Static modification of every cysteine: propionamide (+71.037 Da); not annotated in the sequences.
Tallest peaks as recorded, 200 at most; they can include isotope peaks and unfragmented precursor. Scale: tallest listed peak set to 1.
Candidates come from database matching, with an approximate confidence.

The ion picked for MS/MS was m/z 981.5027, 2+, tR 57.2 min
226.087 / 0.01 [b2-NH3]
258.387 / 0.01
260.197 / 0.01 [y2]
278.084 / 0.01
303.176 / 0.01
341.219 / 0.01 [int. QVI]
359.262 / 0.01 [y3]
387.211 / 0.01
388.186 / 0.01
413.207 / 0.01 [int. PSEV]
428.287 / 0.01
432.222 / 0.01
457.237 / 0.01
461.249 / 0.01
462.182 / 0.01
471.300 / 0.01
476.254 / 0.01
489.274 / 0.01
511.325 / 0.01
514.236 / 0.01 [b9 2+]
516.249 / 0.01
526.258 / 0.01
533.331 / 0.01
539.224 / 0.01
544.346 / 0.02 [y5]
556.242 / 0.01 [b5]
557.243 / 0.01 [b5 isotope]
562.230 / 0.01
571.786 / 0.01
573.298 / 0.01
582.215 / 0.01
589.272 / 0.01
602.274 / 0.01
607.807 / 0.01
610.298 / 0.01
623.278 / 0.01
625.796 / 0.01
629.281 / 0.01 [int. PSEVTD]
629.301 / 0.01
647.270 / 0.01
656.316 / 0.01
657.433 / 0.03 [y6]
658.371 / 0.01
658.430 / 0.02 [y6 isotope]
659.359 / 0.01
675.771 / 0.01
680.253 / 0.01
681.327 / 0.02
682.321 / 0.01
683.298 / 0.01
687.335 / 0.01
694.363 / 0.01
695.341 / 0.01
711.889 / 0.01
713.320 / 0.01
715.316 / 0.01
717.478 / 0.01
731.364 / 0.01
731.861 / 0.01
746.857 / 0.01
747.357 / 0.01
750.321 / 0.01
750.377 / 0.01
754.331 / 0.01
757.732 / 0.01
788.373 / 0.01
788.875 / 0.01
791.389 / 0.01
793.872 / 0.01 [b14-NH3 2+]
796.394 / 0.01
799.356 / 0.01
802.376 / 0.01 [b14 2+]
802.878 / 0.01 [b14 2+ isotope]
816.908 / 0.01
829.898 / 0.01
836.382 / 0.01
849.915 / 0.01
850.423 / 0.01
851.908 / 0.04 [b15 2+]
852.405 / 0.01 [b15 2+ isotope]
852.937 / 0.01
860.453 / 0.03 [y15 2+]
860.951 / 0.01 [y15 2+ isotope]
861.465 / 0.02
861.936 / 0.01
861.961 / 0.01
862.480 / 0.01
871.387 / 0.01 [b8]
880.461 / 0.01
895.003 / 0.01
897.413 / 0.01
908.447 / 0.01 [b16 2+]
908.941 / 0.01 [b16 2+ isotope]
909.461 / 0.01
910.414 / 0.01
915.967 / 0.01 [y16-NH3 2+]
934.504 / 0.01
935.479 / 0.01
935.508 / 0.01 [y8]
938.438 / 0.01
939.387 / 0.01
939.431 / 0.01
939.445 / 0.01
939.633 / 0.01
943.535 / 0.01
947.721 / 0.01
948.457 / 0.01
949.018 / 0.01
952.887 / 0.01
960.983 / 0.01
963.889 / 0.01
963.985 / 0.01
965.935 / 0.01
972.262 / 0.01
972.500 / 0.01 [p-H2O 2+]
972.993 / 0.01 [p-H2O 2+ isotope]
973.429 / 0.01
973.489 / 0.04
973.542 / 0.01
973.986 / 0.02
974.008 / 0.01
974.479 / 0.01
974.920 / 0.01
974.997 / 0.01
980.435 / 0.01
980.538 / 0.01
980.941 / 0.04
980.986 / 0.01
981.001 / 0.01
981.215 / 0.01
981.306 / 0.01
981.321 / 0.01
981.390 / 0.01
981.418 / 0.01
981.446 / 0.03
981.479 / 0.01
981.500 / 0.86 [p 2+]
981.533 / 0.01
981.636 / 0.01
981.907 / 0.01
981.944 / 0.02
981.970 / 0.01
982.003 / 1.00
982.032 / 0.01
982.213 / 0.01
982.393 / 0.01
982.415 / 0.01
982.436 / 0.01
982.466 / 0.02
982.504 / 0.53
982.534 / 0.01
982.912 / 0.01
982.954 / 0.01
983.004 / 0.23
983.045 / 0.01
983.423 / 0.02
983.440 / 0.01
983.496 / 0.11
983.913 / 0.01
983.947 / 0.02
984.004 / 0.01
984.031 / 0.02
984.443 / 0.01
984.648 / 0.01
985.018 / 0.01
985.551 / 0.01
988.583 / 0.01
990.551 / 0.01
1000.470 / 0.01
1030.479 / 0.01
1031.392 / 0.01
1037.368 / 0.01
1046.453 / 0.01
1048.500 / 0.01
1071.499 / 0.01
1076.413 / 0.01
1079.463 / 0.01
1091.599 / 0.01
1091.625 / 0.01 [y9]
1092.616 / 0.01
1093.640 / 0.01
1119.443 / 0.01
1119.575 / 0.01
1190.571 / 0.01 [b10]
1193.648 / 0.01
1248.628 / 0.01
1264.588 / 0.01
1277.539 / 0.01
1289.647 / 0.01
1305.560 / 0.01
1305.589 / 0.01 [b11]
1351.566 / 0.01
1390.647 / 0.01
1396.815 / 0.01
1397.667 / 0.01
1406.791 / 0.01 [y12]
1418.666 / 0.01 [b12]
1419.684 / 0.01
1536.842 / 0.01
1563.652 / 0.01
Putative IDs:
  NQPSEVTDRYDLGQVIK: secure
Mods: none
Matched intensity: 29%
Backbone bonds with an ion: 10 of 16
Species: Homo sapiens
Order taken from the database: N1-Q2, P3-E5, V6-D8, G13-Q14

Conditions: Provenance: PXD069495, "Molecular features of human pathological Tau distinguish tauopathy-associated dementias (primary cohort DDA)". Sample origin: Homo sapiens. Cortex homogenised, sarkosyl-insoluble fraction isolated by ultracentrifugation, FASP trypsin digestion with acrylamide alkylation, C18 desalting; nanoElute C18 90 min gradient on timsTOF Pro in DDA-PASEF mode. Conditions of this sample: material: cerebral cortex; clinical group: chronic traumatic encephalopathy; extract: sarkosyl-insoluble fraction. Proteins were subjected to digestion with trypsin. Recorded on timsTOF Pro.